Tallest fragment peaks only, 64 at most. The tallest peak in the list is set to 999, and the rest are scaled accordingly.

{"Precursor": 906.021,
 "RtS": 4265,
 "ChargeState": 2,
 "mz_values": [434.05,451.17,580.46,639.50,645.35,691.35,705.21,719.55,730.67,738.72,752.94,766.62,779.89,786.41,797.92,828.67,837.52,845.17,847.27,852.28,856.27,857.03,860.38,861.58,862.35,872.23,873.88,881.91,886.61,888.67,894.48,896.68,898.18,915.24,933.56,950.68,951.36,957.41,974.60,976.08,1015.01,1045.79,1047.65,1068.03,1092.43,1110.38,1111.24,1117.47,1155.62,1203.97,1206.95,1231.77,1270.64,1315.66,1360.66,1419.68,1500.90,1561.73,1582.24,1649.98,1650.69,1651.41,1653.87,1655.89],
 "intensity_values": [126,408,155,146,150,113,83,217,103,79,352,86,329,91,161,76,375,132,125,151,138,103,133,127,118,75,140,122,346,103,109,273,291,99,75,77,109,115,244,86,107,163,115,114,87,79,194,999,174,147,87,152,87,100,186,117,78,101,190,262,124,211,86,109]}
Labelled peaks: 451.17 (y1), 580.46 (y2), 766.62 (y3), 837.52 (y4), 950.68 (y5), 1419.68 (y10), 719.55 (b4), 974.60 (b7), 1045.79 (b8), 1231.77 (b9), 1360.66 (b10), 933.56 (y5-NH3), 691.35 (a4)
Top candidate: (tmtpro)-SQQAAALAWEK(tmtpro), 99%
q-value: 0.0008
Protein: Complement component C6 (C6, E9Q6D8)
Position in protein: 449-459
Protein's organism: Mus musculus
Measured neutral mass: 1810.027 Da

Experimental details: The sample was taken from Mus musculus. Digest: trypsin. Mass spectrometer Orbitrap Eclipse, fragmentation CID. Fragment masses are of low resolution, good to about 0.5 m/z.